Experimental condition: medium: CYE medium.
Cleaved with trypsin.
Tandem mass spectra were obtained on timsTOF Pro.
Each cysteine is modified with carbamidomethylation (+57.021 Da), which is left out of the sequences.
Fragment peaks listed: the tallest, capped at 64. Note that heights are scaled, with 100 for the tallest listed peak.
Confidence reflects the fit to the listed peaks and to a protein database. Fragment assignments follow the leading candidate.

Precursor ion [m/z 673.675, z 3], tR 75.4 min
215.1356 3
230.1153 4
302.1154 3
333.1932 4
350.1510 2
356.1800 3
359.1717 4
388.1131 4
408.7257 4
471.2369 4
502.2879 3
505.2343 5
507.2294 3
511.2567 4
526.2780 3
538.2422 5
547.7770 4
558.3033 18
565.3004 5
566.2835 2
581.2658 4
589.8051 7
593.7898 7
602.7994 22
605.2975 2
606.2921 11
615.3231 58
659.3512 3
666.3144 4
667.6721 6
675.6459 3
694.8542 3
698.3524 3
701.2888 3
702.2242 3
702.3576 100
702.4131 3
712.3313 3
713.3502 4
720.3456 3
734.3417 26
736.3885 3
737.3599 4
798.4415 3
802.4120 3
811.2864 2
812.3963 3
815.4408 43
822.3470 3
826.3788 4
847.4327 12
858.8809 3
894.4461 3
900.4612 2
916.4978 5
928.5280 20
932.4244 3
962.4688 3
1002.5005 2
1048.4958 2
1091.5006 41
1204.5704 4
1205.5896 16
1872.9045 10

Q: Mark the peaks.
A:
* 333.19 = y2
* 558.30 = y5
* 615.32 = y6
* 702.36 = y7
* 815.44 = y8
* 928.53 = y9
* 505.23 = b4
* 606.29 = b5
* 734.34 = b6
* 847.43 = b7
* 962.47 = b8
* 1091.50 = b9
* 1204.57 = b10
* 602.80 = b10^2
* 1872.90 = b17
* 593.79 = b10-H2O^2
* 667.67 = parent-H2O^3
* 230.12 = TQ internal

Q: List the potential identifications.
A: KNDFTQIDELISGGPAWK, firm, 99%